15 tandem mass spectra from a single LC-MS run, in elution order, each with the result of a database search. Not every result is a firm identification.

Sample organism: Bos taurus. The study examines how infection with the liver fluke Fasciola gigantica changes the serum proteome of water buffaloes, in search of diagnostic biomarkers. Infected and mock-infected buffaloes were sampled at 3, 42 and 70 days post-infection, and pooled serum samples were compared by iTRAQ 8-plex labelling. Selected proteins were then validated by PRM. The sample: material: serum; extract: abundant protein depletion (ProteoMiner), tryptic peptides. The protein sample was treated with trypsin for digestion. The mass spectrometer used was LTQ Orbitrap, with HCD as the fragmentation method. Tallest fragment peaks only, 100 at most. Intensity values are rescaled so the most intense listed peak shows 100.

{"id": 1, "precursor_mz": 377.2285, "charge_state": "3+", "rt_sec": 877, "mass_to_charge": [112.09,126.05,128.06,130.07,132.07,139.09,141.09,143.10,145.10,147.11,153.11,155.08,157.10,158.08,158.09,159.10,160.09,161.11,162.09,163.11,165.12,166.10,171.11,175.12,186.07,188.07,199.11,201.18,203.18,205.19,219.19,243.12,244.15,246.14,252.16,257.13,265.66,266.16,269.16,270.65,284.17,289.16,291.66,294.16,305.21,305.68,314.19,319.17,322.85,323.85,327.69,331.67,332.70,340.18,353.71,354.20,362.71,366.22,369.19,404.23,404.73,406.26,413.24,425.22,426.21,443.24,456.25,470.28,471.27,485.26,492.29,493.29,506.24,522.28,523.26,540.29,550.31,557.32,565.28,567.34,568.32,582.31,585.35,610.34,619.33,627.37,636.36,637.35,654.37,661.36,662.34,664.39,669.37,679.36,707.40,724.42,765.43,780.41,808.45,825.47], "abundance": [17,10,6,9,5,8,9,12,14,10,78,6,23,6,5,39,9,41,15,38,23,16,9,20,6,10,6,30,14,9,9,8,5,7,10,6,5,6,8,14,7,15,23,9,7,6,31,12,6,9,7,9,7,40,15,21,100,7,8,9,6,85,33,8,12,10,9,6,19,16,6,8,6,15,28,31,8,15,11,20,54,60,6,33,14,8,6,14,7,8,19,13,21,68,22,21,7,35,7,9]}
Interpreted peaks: 175.12 = y1, 471.27 = y4, 568.32 = y5, 669.37 = y6, 158.09 = y1-NH3, 112.09 = imm R-NH3
Match: [+304.2054]-RTPPAQR
Estimated confidence: possible
Also possible: [+304.2054]-TRPQAPR (unlikely)

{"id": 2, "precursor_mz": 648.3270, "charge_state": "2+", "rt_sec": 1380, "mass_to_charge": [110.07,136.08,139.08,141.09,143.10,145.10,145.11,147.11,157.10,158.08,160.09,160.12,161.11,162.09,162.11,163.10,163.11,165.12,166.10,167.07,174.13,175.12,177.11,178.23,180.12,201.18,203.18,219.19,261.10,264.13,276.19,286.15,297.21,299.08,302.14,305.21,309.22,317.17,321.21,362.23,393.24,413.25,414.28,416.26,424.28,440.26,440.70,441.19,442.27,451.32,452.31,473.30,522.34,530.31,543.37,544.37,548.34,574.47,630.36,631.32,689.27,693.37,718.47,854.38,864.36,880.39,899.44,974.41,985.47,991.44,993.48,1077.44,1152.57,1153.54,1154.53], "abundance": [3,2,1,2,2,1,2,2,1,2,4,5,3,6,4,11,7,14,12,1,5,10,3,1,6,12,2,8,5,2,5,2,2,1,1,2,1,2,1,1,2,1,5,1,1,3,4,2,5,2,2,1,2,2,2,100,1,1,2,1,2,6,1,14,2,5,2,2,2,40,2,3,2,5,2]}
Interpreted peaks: 175.12 = y1, 416.26 = y3, 530.31 = y4, 693.37 = y5, 854.38 = y6, 442.27 = b1, 880.39 = b4, 440.70 = b4²⁺, 993.48 = b5, 286.15 = y2-NH3, 414.28 = a1, 110.07 = imm H, 136.08 = imm Y, 305.21 = whole tag
Match: [+304.2054]-HC[+58.0055]YNIQR
Estimated confidence: probable
Also possible: -

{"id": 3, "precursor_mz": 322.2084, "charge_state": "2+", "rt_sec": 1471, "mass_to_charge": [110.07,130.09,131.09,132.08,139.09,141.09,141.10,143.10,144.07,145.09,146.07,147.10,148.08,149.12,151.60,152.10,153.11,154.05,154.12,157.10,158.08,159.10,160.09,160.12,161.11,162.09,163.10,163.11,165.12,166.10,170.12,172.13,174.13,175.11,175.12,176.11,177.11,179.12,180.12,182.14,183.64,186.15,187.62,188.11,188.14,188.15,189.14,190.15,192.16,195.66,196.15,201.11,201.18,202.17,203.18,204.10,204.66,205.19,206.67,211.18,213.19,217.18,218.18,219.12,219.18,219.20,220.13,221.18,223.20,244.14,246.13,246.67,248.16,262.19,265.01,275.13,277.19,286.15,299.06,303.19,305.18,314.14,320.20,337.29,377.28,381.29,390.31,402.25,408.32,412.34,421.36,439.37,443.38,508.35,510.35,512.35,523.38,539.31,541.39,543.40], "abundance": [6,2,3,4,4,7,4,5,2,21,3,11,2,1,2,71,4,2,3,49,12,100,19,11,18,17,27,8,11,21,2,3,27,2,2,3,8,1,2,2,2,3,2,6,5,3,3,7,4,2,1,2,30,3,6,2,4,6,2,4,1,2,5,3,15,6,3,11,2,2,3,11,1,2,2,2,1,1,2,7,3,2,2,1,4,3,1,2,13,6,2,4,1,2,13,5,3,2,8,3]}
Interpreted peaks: none
Match: unidentified

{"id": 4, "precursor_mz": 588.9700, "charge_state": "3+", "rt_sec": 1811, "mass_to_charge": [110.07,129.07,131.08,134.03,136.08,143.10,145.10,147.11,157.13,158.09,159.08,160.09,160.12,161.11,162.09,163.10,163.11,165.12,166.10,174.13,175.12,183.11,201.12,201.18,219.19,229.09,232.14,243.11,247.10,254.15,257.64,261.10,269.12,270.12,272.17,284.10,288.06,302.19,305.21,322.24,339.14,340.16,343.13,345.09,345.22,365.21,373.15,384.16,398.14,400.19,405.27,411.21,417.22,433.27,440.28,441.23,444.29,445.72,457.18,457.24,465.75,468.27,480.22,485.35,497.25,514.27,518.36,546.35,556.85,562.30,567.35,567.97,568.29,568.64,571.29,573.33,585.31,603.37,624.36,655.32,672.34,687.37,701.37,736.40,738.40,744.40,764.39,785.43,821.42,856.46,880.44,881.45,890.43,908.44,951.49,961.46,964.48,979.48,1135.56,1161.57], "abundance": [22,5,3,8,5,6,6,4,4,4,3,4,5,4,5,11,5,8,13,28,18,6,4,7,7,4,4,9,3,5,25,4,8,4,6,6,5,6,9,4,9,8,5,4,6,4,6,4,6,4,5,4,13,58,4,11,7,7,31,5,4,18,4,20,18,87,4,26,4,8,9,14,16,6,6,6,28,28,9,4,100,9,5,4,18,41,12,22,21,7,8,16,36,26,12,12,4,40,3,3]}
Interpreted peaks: 175.12 = y1, 433.27 = b1, 546.35 = b2, 603.37 = b3, 764.39 = b4, 908.44 = b6, 979.48 = b7, 158.09 = y1-NH3, 400.19 = y4-H2O, 497.25 = y5-H2O, 890.43 = b6-H2O, 961.46 = b7-H2O, 1161.57 = b9-H2O, 405.27 = a1, 518.36 = a2, 736.40 = a4, 880.44 = a6, 951.49 = a7
Match: [+304.2054]-QLGC[+58.0055]GSAISAPGDAR
Estimated confidence: likely
Also possible: -
Probably co-isolated: [+304.2054]-YVGNM[+15.9949]HGNEVLGR (3+, m/z 589.30): 232.14 = y2, 345.22 = y3, 444.29 = y4, 567.35 = b2, 573.33 = y5, 624.36 = b3, 687.37 = y6, 738.40 = b4, 744.40 = y7, 881.45 = y8

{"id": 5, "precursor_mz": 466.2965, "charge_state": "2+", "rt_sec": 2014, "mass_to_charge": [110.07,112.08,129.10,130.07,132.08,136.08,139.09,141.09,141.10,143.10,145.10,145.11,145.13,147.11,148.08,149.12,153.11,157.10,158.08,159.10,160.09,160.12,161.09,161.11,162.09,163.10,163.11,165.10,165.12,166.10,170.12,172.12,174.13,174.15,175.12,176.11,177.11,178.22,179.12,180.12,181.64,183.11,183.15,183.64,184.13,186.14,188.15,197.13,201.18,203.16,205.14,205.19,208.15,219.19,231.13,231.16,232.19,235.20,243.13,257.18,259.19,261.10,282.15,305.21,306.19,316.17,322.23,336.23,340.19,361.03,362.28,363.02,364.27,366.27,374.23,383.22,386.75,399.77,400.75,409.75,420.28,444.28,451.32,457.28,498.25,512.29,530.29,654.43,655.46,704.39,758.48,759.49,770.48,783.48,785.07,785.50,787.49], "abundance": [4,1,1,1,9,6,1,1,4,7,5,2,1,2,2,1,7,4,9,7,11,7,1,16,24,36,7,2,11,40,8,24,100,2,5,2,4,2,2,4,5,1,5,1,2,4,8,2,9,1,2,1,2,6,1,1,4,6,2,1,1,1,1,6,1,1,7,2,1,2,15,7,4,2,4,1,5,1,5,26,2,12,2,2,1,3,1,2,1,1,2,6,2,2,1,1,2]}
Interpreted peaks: none
Match: unassigned

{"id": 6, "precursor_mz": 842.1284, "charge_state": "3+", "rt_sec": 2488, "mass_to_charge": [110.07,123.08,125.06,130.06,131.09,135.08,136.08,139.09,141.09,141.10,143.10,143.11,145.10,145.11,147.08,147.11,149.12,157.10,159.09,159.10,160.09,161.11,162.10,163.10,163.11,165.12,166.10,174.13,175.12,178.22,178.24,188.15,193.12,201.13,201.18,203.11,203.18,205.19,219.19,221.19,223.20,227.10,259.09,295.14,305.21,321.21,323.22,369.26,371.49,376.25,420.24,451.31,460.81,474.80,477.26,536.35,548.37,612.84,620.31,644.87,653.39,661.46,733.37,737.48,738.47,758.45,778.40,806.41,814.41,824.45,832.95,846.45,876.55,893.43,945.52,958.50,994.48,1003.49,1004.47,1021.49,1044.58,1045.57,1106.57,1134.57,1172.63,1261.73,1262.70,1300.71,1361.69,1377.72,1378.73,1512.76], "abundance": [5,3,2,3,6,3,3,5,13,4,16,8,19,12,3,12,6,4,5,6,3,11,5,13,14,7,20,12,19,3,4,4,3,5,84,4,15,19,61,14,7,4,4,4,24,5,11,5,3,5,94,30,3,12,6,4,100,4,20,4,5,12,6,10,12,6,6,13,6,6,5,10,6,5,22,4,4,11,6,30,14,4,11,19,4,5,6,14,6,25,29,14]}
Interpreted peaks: 175.12 = y1, 733.37 = y6, 846.45 = y7, 945.52 = y8, 1044.58 = y9, 1172.63 = y10, 1300.71 = y11, 1512.76 = y13, 369.26 = b1²⁺, 612.84 = b5²⁺, 1262.70 = parent²⁺, 305.21 = whole tag
Match: [+304.2054]-K[+304.2054]M[+15.9949]QPDQQVVINC[+58.0055]AIVR
Estimated confidence: probable
Also possible: -

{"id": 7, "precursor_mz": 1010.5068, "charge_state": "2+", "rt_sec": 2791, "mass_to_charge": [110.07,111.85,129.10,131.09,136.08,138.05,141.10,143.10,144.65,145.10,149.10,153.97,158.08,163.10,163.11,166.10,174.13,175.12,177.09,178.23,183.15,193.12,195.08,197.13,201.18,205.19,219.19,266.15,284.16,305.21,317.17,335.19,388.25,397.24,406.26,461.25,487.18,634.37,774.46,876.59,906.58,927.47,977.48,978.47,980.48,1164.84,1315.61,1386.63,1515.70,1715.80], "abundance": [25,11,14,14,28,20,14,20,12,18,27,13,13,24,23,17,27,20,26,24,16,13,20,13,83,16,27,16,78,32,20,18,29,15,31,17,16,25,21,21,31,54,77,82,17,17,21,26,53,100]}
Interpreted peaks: 175.12 = y1, 927.47 = y8, 1315.61 = y11, 1386.63 = y12, 1515.70 = y13, 406.26 = b1, 634.37 = b3, 980.48 = b6
Match: [+304.2054]-TVEAC[+58.0055]NLPIVQGPC[+58.0055]R
Estimated confidence: probable
Also possible: -

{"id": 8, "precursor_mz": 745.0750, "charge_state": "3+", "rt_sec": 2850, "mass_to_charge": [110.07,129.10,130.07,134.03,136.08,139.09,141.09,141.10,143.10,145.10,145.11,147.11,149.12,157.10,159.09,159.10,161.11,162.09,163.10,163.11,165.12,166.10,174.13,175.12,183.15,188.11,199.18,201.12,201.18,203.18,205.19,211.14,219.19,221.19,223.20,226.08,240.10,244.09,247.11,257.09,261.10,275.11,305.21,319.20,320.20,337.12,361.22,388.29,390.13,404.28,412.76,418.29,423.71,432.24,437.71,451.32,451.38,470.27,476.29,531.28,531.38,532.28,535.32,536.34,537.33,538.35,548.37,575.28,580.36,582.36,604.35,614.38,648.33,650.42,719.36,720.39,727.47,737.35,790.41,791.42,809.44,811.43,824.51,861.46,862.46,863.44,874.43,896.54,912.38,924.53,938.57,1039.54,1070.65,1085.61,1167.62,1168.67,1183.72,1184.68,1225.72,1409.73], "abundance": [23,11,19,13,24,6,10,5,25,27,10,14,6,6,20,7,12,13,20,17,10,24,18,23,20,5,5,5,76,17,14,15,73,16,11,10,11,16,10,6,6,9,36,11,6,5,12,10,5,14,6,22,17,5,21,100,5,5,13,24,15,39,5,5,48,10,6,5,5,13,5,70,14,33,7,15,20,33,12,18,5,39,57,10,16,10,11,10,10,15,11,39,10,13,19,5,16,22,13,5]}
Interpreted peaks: none
Match: no reliable match

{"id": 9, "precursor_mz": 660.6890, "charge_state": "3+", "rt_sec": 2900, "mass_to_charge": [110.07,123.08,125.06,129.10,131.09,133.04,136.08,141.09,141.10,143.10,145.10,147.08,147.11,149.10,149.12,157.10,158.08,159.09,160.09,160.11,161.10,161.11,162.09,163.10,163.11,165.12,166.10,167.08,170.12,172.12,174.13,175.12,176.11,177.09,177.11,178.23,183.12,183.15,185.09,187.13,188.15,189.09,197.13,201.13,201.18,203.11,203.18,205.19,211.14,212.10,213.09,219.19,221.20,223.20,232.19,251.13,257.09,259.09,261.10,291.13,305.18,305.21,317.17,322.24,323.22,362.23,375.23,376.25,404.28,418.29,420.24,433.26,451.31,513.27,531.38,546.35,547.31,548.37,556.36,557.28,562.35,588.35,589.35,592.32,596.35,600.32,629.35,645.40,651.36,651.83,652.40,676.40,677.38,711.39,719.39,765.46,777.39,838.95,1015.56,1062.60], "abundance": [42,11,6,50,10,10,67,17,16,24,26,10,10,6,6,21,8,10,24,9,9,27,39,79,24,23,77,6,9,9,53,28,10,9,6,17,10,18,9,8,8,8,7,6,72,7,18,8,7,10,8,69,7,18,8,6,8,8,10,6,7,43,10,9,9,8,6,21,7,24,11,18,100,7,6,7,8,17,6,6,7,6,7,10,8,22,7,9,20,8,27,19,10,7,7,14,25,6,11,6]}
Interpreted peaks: none
Match: no peptide assigned

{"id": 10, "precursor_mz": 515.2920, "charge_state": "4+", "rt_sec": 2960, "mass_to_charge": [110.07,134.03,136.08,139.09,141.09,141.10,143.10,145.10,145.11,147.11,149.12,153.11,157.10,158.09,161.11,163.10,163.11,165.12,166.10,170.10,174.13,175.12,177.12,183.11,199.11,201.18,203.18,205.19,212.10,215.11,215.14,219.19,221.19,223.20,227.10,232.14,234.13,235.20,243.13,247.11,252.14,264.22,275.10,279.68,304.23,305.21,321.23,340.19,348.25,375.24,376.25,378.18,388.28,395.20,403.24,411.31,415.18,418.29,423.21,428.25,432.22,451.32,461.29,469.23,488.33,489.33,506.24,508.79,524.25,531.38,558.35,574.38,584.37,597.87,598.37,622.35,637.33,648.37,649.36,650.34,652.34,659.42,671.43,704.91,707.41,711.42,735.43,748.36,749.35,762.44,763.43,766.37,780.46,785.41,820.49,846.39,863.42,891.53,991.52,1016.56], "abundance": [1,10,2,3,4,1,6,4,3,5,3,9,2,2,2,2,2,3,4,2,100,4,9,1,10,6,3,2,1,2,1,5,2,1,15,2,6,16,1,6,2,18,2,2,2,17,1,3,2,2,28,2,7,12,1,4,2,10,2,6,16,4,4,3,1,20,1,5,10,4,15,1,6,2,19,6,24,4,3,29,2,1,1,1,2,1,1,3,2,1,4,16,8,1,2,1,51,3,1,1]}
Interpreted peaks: 175.12 = y1, 232.14 = y2, 395.20 = y3, 524.25 = y4, 637.33 = y5, 766.37 = y6, 863.42 = y7, 432.22 = y7²⁺, 648.37 = y8²⁺, 704.91 = y9²⁺, 785.41 = y10²⁺, 376.25 = b1, 489.33 = b2, 650.34 = b3, 763.43 = b4, 598.37 = b5²⁺, 711.42 = b7²⁺, 158.09 = y1-NH3, 215.11 = y2-NH3, 378.18 = y3-NH3, 506.24 = y4-H2O, 748.36 = y6-H2O, 846.39 = y7-NH3, 423.21 = y7-H2O²⁺, 348.25 = a1, 622.35 = a3, 199.11 = internal PE-CO, 215.14 = internal EI-CO, 227.10 = internal PE, 243.13 = internal EI, 247.11 = internal LC[+58.0055]-CO, 275.10 = internal LC[+58.0055], 340.19 = internal PEI, 469.23 = internal PEIE, 707.41 = internal C[+58.0055]LK[+304.2054], 820.49 = internal LC[+58.0055]LK[+304.2054], 136.08 = imm Y
Match: [+304.2054]-ALC[+58.0055]LK[+304.2054]PEIEYGR
Estimated confidence: probable
Also possible: -

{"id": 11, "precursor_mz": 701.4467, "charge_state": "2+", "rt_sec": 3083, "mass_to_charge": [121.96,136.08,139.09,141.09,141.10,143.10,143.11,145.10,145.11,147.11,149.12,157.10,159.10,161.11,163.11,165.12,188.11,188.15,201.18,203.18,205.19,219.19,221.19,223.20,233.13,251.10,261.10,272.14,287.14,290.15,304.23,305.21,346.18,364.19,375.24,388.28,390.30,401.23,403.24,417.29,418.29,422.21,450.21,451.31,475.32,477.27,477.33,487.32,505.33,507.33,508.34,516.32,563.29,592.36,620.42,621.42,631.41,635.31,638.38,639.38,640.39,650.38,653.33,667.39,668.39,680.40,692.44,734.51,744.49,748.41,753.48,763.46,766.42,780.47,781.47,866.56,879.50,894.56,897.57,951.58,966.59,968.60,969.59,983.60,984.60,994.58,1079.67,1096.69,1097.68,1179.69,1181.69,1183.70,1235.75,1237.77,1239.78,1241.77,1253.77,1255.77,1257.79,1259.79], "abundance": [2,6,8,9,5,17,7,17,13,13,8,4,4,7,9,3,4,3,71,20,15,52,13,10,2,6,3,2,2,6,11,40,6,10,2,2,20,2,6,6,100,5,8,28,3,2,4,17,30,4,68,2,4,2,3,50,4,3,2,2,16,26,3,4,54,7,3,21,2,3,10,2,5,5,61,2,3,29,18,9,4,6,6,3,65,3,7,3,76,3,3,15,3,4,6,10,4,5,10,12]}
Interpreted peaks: 451.31 = y1, 508.34 = y2, 621.42 = y3, 734.51 = y4, 897.57 = y5, 984.60 = y6, 418.29 = b1, 505.33 = b2, 668.39 = b3, 781.47 = b4, 894.56 = b5, 951.58 = b6, 966.59 = y6-H2O, 487.32 = b2-H2O, 650.38 = b3-H2O, 763.46 = b4-H2O, 390.30 = a1, 477.33 = a2, 640.39 = a3, 753.48 = a4, 866.56 = a5, 692.44 = parent-H2O²⁺, 251.10 = internal SY, 346.18 = internal SYI-H2O, 364.19 = internal SYI, 477.27 = internal SYII, 136.08 = imm Y, 305.21 = whole tag
Match: [+304.2054]-ISYIIGK[+304.2054]
Estimated confidence: probable
Also possible: -

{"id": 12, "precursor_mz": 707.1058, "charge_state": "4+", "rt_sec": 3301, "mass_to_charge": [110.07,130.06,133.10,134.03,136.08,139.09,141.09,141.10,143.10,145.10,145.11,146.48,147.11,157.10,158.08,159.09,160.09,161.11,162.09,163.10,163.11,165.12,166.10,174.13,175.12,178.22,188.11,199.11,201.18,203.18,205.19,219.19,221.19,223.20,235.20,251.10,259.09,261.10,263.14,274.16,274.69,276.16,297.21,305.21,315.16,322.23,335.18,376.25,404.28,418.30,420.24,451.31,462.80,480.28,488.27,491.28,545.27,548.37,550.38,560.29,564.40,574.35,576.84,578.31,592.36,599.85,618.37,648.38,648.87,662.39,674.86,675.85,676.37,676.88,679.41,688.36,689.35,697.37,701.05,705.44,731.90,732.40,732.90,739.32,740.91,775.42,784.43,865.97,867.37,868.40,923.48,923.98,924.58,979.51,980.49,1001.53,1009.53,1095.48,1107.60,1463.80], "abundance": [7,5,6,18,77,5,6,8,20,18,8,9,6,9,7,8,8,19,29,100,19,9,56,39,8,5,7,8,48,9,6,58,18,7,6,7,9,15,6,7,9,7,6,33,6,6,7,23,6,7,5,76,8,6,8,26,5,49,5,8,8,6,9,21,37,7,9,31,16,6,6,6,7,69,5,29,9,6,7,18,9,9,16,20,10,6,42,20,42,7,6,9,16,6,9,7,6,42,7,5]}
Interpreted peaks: 175.12 = y1, 924.58 = y5, 462.80 = y5²⁺, 599.85 = y7²⁺, 648.38 = y8²⁺, 676.88 = y9²⁺, 740.91 = y10²⁺, 784.43 = y11²⁺, 865.97 = y12²⁺, 923.48 = y13²⁺, 376.25 = b1, 491.28 = b2, 578.31 = b3, 739.32 = b4, 867.37 = b5, 980.49 = b6, 1095.48 = b7, 1463.80 = y10-NH3, 732.40 = y10-NH3²⁺, 775.42 = y11-H2O²⁺, 560.29 = b3-H2O, 136.08 = imm Y, 923.98 = y13²⁺ 13C
Match: [+304.2054]-ADSC[+58.0055]QLDYSQGPC[+58.0055]LGLFK[+304.2054]R
Estimated confidence: probable
Also possible: -

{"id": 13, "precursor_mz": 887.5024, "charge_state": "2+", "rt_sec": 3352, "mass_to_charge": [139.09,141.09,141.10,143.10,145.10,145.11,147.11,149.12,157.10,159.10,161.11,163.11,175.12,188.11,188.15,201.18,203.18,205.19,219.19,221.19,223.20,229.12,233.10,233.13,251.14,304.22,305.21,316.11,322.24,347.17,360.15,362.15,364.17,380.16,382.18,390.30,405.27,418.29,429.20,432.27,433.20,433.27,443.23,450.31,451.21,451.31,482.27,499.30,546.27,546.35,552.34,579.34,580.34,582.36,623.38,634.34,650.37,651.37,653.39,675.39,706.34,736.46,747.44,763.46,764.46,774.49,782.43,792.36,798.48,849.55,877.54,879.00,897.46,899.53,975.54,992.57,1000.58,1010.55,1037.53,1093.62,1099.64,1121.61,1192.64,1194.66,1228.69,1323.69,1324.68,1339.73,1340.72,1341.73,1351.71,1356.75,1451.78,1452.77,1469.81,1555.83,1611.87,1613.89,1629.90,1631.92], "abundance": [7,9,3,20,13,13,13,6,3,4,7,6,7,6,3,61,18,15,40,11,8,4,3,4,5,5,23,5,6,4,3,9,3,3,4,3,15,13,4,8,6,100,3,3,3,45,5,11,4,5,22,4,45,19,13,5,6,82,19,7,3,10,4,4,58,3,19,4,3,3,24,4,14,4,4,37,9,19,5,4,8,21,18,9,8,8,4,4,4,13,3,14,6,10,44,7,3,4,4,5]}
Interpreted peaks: 451.31 = y1, 582.36 = y2, 653.39 = y3, 782.43 = y4, 897.46 = y5, 1010.55 = y6, 1194.66 = y8, 1341.73 = y9, 433.27 = b1, 580.34 = b2, 651.37 = b3, 764.46 = b4, 877.54 = b5, 992.57 = b6, 1121.61 = b7, 1192.64 = b8, 1323.69 = b9, 634.34 = b3-NH3, 747.44 = b4-NH3, 975.54 = b6-NH3, 405.27 = a1, 552.34 = a2, 623.38 = a3, 736.46 = a4, 849.55 = a5, 1093.62 = a7, 229.12 = internal LD, 316.11 = internal DEA, 305.21 = whole tag
Match: [+304.2054]-QFAILDEAMK[+304.2054]
Estimated confidence: confident
Also possible: -
Probably co-isolated: [+304.2054]-IQEVTTSLVPGAVR (2+, m/z 887.52): 175.12 = y1, 499.30 = y5, 546.35 = b2, 675.39 = b3, 798.48 = y8, 899.53 = y9, 1000.58 = y10, 1099.64 = y11, 1228.69 = y12, 1356.75 = y13

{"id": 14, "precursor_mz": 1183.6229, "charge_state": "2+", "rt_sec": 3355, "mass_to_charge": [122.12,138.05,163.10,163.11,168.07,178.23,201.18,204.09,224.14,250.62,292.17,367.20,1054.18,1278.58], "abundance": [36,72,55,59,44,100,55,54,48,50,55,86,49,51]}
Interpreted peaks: none
Match: no confident match

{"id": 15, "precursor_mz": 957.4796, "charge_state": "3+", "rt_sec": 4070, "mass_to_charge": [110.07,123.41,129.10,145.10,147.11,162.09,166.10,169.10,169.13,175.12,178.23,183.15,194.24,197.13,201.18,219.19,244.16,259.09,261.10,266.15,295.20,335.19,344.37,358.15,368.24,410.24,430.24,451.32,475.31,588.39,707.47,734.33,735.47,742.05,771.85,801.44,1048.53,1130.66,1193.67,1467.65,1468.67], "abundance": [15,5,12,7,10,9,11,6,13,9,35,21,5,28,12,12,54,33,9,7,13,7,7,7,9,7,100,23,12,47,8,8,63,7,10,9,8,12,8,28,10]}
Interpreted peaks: 175.12 = y1, 430.24 = y4, 1467.65 = y13, 734.33 = y13²⁺, 475.31 = b2, 588.39 = b3, 735.47 = b4, 169.10 = internal PA, 169.13 = internal PV-CO, 197.13 = internal PV, 110.07 = imm H
Match: [+304.2054]-GLLFPVC[+58.0055]TPLPVEGELC[+58.0055]HDPASR
Estimated confidence: likely
Also possible: -